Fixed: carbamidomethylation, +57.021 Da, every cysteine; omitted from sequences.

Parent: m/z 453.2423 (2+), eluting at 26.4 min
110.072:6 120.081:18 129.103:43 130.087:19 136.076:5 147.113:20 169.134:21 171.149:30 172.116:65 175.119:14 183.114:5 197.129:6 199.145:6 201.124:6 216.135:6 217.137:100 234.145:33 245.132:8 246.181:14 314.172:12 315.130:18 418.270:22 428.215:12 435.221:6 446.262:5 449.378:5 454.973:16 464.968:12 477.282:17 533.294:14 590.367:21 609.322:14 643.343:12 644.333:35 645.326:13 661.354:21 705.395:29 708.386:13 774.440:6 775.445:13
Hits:
1. MLQDAISK, 99%
Calculated mass: 904.4688 Da; Error: +1.4 ppm; Matched intensity: 51%; Backbone bonds with an ion: 6 of 7; Taxon: Homo sapiens; Stretches of unproven order: A5-I6
Peaks accounted for: a2 (217.137), y1-H2O (129.103), y6-NH3 (644.333), y2 (234.145), y4 (418.270), y6 (661.354), y1 (147.113), y1-NH3 (130.087), QDA internal (315.130), y5 (533.294), LQDA internal (428.215), y6-H2O (643.343), b2 (245.132), y2-H2O (216.135), y7 (774.440), y4-NH3^2 (201.124)

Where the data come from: The sample under study is from Homo sapiens. Fragmentation: HCD.